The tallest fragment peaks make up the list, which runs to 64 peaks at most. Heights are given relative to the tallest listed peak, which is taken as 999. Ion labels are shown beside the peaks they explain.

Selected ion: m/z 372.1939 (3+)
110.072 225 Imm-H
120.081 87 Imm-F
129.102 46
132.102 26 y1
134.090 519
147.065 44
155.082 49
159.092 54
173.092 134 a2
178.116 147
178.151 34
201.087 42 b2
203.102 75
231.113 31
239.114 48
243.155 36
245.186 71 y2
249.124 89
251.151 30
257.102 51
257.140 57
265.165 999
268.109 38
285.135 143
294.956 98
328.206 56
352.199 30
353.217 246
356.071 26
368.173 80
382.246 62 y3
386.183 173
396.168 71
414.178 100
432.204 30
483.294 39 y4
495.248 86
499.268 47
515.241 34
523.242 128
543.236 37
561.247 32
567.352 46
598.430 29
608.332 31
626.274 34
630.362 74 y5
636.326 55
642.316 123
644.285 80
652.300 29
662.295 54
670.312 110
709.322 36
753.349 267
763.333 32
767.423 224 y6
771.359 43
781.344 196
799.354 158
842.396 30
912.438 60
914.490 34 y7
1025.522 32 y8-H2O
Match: AEFHFTHLI
Assignment confidence: 0.99
Chemical formula: C54H75N13O13; Precursor error: -0.8 ppm; Share of listed intensity explained: 17%; Bonds covered: 7 of 8; Order not fixed by the main ion series: A1-E2

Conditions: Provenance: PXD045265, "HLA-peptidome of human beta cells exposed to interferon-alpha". Taxon: Homo sapiens. Sample conditions: strain: ECN90 beta-cell line; material: pancreatic beta cells; treatment: interferon-alpha; fraction: even HPLC fractions pool. Data were acquired on peptides that had not been treated with a protease. Recorded on Q Exactive HF.